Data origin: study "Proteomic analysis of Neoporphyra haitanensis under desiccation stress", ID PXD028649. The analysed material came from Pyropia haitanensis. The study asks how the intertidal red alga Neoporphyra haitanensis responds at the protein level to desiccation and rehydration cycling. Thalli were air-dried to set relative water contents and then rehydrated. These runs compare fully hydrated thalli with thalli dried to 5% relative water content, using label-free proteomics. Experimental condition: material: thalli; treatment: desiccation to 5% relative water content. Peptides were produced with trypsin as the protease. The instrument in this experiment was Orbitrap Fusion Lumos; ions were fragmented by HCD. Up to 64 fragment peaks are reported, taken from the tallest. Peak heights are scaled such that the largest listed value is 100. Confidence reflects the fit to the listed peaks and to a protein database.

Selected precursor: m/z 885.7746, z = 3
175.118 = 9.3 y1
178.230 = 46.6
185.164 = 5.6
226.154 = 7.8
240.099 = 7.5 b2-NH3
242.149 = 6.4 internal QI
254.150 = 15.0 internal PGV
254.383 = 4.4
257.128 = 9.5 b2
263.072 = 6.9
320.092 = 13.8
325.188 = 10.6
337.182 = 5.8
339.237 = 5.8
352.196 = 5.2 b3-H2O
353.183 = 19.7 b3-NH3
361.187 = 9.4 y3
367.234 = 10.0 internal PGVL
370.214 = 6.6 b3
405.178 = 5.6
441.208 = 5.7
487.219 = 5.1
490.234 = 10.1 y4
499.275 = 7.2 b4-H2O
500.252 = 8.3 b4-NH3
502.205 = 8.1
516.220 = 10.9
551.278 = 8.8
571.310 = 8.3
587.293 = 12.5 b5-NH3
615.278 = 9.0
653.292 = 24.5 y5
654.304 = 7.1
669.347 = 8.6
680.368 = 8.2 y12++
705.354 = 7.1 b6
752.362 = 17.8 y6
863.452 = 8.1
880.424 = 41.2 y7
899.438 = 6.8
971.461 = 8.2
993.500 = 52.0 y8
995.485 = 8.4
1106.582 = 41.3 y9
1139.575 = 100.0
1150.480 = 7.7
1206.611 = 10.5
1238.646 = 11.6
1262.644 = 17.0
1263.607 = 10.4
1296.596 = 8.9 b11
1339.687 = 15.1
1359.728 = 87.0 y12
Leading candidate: QQIFSTYADNQPGVLIQVYEGER
Est. probability: 99%
Runners-up: nothing close
Chemical formula: C118H179N31O39 | Precursor mass error: +1.6 ppm | Backbone bonds with an ion: 12 of 22 | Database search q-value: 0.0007 | Residues whose order the peaks leave open: F4-T6, Y7-Q11, P12-V14, G21-E22